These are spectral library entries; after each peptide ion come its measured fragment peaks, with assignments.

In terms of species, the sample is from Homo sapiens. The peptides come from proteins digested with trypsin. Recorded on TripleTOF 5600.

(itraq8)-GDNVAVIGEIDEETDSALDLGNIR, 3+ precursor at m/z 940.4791
[145.108, 7.6] / [175.122, 31.4] [y_1] / [187.071, 9.1] [int(GE)] /
[200.135, 7.6] / [201.184, 7.6] / [217.084, 7.6] /
[219.194, 7.6] / [229.123, 9.1] / [241.087, 7.6] /
[245.075, 13.6] [int(DE)] / [285.159, 10.6] / [288.204, 8.8] [y_2] /
[358.173, 7.6] / [362.221, 7.7] / [374.112, 7.6] /
[381.206, 7.6] / [397.177, 9.1] / [402.245, 16.2] [y_3] /
[415.183, 10.0] [int(GEID)] / [447.069, 59.1] / [449.073, 52.0] /
[451.313, 9.9] / [459.264, 44.0] [y_4] / [477.262, 19.7] [b_2] /
[487.281, 9.1] / [513.253, 7.1] / [528.273, 6.1] [y_10-18^2] /
[572.353, 75.8] [y_5] / [573.343, 13.7] / [591.297, 19.7] [b_3] /
[662.382, 10.5] / [687.385, 32.3] [y_6] / [690.367, 33.4] [b_4] /
[761.416, 100.0] [b_5] / [800.458, 36.9] [y_7] / [800.516, 9.2] /
[801.444, 7.6] / [832.485, 7.6] [a_6] / [860.477, 75.5] [b_6] /
[871.496, 23.3] [y_8] / [958.528, 22.9] [y_9] / [959.583, 4.5] /
[972.569, 4.5] / [973.571, 34.8] [b_7] / [1030.548, 6.1] /
[1031.649, 4.5] / [1073.569, 9.1] [y_10] / [1074.538, 6.1] /
[1131.603, 6.1] / [1158.660, 4.5] / [1159.620, 19.8] [b_9] /
[1159.706, 3.1] / [1160.645, 6.1] / [1174.586, 18.2] [y_11] /
[1175.637, 4.5] / [1231.480, 3.0] / [1272.659, 4.5] /
[1272.732, 4.5] [b_10] / [1287.599, 3.0] / [1303.680, 3.3] /
[1313.682, 3.0] / [1411.514, 3.0] / [1432.667, 9.2] [y_13] /
[1547.676, 6.1]
Conf.: 99%